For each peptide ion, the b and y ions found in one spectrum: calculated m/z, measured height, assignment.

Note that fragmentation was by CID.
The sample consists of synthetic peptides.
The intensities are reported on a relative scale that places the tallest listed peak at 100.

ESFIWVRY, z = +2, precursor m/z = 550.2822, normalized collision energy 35
182.0812|5% "y1"
217.0819|1% "b2"
338.1823|37% "y2"
364.1503|6% "b3"
368.7107|3% "y5(2+)"
437.2507|42% "y3"
442.2449|7% "y6(2+)"
459.7452|37% "b7(2+)"
477.2344|10% "b4"
623.3300|100% "y4"
663.3137|4% "b5"
736.4141|12% "y5"
762.3821|4% "b6"
883.4825|6% "y6"
918.4832|6% "b7"

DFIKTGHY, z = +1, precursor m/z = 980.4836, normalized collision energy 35
319.1401|4% "y2"
376.1867|7% "b3"
477.2092|20% "y4"
504.2816|3% "b4"
605.3293|43% "b5"
662.3508|12% "b6"
718.3882|13% "y6"
799.4097|100% "b7"
865.4567|45% "y7"

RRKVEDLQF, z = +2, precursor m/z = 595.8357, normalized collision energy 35
270.6901|3% "b4(2+)"
294.1448|31% "y2"
313.2095|15% "b2"
335.2114|1% "b5(2+)"
407.2289|46% "y3"
439.7346|8% "y7(2+)"
441.3045|3% "b3"
449.2669|22% "b7(2+)"
513.2961|100% "b8(2+)"
517.7851|13% "y8(2+)"
522.2559|44% "y4"
540.3729|15% "b4"
651.2985|1% "y5"
669.4155|2% "b5"
784.4424|29% "b6"
878.4618|12% "y7"
897.5265|9% "b7"
1025.5851|36% "b8"

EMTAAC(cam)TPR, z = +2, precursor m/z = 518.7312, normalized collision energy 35
175.1190|2% "y1"
261.0904|11% "b2"
272.1717|39% "y2"
338.1658|2% "y6(2+)"
362.1380|5% "b3"
373.2194|67% "y3"
388.6896|36% "y7(2+)"
433.1751|10% "b4"
454.2099|3% "y8(2+)"
504.2122|12% "b5"
533.2501|100% "y4"
604.2872|86% "y5"
664.2429|7% "b6"
675.3243|27% "y6"
765.2906|3% "b7"
776.3719|41% "y7"
862.3433|1% "b8"
907.4124|1% "y8"

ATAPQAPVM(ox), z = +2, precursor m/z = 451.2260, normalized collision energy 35
166.0532|19% "y1"
244.1292|5% "b3"
265.1216|2% "y2"
341.1819|1% "b4"
362.1744|100% "y3"
433.2115|78% "y4"
469.2405|39% "b5"
540.2776|89% "b6"
561.2701|3% "y5"
637.3304|3% "b7"
658.3229|40% "y6"
729.3600|2% "y7"
736.3988|22% "b8"

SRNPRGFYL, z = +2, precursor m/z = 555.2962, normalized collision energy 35
244.1404|5% "b2"
295.1652|5% "y2"
306.1722|7% "b5(2+)"
334.6830|2% "b6(2+)"
358.1833|6% "b3"
408.2172|3% "b7(2+)"
489.7488|7% "b8(2+)"
499.2551|100% "y4"
511.7802|2% "y8(2+)"
611.3372|1% "b5"
752.4090|15% "y6"
866.4519|12% "y7"

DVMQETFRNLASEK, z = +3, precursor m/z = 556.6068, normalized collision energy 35
215.1026|6% "b2"
346.1431|1% "b3"
434.2245|3% "y4"
482.7642|5% "y8(2+)"
504.2344|2% "b8(2+)"
533.2880|2% "y9(2+)"
547.3086|4% "y5"
597.8093|6% "y10(2+)"
617.7979|2% "b10(2+)"
653.3165|2% "b11(2+)"
661.8386|20% "y11(2+)"
704.2920|6% "b6"
727.3588|100% "y12(2+)"